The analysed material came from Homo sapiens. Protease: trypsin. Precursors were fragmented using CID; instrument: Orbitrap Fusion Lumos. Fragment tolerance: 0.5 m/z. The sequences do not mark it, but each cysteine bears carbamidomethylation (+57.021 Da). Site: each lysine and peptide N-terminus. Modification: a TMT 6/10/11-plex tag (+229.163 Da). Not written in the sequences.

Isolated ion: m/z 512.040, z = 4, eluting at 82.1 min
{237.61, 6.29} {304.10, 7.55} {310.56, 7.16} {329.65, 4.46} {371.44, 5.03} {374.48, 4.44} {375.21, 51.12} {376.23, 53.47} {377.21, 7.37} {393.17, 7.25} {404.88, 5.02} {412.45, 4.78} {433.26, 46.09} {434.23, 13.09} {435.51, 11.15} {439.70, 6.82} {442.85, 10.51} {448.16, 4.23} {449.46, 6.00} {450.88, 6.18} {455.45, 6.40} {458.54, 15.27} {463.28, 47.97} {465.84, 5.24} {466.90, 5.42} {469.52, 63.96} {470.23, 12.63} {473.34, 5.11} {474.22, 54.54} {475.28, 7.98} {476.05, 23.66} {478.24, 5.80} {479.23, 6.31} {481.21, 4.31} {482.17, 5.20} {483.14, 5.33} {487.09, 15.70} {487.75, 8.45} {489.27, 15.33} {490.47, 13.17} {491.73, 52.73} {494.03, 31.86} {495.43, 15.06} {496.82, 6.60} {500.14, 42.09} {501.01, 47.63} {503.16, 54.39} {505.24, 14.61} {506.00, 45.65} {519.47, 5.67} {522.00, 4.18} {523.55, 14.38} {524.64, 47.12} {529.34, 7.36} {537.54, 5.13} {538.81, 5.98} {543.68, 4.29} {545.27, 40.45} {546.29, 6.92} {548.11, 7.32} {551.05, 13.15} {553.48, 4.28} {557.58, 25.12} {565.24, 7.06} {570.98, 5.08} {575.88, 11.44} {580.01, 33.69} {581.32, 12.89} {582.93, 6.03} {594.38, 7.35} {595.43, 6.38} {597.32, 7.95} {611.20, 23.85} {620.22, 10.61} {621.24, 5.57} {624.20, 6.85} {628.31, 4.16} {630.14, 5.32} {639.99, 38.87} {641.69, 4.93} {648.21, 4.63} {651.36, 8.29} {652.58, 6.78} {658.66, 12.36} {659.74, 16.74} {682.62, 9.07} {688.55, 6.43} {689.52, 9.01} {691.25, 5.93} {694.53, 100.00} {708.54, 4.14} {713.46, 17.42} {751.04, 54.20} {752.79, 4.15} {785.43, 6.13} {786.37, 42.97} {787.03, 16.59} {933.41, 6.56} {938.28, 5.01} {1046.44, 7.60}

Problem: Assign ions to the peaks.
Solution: 304.10 -> y2; 375.21 -> y3; 474.22 -> y4; 545.27 -> y5; 487.09 -> y9^2+; 628.31 -> b4; 694.53 -> b11^2+; 463.28 -> b11^3+; 751.04 -> b12^2+; 501.01 -> b12^3+; 786.37 -> b13^2+; 524.64 -> b13^3+; 713.46 -> a5; 658.66 -> b10^2+ or y6; 475.28 -> y4 isotope; 546.29 -> y5 isotope

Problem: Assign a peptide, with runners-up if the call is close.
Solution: VLVSLGHHDEALAVAER, probability 99%

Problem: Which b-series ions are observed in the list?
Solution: b4, b11, b12 and b13.

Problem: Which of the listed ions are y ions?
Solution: y2, y3, y4, y5 and y9.